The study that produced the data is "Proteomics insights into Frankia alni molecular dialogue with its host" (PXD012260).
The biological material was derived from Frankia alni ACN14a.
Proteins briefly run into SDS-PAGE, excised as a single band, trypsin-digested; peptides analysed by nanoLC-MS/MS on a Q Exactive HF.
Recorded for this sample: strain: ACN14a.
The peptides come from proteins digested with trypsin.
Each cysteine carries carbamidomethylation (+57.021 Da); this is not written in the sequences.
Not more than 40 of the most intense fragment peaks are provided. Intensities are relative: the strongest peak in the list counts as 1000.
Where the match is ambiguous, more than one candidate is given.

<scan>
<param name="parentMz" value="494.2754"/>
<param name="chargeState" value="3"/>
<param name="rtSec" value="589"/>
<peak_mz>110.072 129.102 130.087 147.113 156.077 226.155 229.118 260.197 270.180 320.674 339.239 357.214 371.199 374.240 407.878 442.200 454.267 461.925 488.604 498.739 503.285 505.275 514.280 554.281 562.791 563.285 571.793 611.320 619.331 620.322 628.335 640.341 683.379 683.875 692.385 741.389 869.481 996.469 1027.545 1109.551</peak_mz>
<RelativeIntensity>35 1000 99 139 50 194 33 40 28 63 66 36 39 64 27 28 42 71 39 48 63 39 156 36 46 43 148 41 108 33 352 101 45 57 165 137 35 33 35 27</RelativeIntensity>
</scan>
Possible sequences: {"PKLDGTKTHENLK": "99%"}
Mods: none
Theoretical neutral mass: 1479.8045 Da
Precursor mass error: -0.1 ppm
Explained intensity: 92%
Backbone bonds with an ion: 11 of 12
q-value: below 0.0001
Taxon: Frankia alni
Precursor neutral mass: 1479.804 Da
Residues whose order the peaks leave open: G5-T6
Assignments: immonium H 110.072, y1-H2O+ 129.102, y1-NH3+ 130.087, y1+ 147.113, b2+ 226.155, int(LD) 229.118, y2+ 260.197, y5++ 320.674, b3+ 339.239, y3-NH3+ 357.214, y6++ 371.199, y3+ 374.240, b4+ 454.267, y12+++ 461.925, parent-NH3+++ 488.604, y4+ 503.285, y9-H2O++ 505.275, y9++ 514.280, y10-H2O++ 562.791, y10-NH3++ 563.285, y10++ 571.793, b11++ 611.320, y11-H2O++ 619.331, y11++ 628.335, y5+ 640.341, y12-H2O++ 683.379, y12-NH3++ 683.875, y12++ 692.385, y6+ 741.389, y7+ 869.481, y9+ 1027.545